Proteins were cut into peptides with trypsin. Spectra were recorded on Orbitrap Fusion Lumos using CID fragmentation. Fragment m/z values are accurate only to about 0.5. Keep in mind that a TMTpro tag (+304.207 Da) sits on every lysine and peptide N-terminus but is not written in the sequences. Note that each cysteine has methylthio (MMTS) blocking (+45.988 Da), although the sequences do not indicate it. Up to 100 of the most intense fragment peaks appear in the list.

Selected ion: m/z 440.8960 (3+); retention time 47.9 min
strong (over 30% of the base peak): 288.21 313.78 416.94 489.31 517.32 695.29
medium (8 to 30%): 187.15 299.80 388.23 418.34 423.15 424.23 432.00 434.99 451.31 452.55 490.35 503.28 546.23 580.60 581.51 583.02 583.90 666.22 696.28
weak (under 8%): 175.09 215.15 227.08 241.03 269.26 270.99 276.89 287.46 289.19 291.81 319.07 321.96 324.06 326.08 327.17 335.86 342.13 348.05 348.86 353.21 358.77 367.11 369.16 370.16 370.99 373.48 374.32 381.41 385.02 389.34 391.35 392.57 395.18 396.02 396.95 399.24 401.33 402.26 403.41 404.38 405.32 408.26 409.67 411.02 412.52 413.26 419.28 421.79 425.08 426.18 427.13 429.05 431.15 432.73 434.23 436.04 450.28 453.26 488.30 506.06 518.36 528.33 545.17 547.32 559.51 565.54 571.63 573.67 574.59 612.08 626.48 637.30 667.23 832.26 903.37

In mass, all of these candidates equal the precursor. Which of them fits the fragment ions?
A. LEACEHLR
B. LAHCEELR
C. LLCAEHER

B, namely LAHCEELR. Match counts for b and y ions: 9 for A, 16 for B and 6 for C.

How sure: 0.99
Annotation: [(175.09, "y1"), (288.21, "y2"), (313.78, "b3++"), (388.23, "b4++"), (416.94, "y6++"), (418.34, "b1"), (419.28, "b1 iso1"), (434.99, "precursor-H2O+++"), (452.55, "y7++ or b5++"), (489.31, "b2"), (490.35, "b2 iso1"), (517.32, "b6++"), (546.23, "y4"), (547.32, "y4 iso1"), (626.48, "b3"), (695.29, "y5"), (696.28, "y5 iso1"), (832.26, "y6"), (903.37, "y7")]